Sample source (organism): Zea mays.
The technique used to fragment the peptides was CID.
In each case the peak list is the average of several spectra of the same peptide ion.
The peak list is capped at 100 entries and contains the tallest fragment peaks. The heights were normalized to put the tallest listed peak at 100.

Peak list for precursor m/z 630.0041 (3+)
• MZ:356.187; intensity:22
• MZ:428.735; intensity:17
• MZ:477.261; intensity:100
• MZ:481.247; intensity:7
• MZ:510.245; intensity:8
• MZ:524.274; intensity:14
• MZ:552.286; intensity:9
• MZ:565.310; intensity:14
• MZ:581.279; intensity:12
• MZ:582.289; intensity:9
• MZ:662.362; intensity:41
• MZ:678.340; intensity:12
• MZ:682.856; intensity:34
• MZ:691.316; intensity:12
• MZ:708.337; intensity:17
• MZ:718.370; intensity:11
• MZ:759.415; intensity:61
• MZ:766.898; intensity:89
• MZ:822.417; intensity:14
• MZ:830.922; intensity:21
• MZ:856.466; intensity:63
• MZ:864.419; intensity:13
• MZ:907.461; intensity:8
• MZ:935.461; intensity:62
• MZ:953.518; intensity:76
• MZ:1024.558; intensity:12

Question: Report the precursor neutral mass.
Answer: 1886.990 Da, calculated as (m/z − 1.00728) × 3.

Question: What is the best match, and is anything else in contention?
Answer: GAVQPAPGWAPPPPPVHGR
Reliability: confident

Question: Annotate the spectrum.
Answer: 356.187 -> b4+ | 428.735 -> y8++ | 477.261 -> y9++ | 524.274 -> b6+ | 565.310 -> y5+ | 662.362 -> y6+ | 678.340 -> b8+ | 682.856 -> y13++ | 718.370 -> y14++ | 759.415 -> y7+ | 766.898 -> y15++ | 822.417 -> y16-NH3++ | 830.922 -> y16++ | 856.466 -> y8+ | 864.419 -> b9+ | 907.461 -> y18-NH3++ | 935.461 -> b10+ | 953.518 -> y9+ | 1024.558 -> y10+

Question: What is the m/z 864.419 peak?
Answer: m/z 864.419 is b9+: the first 9 residues (GAVQPAPGW), charge 1+.

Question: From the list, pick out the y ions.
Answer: y5, y6, y7, y8, y9, y10, y13, y14, y15 and y16.

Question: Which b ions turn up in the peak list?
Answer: b4, b6, b8, b9 and b10.

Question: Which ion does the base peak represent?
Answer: m/z 477.261 is labelled y9++, which refers to the last 9 residues (PPPPPVHGR), charge 2+.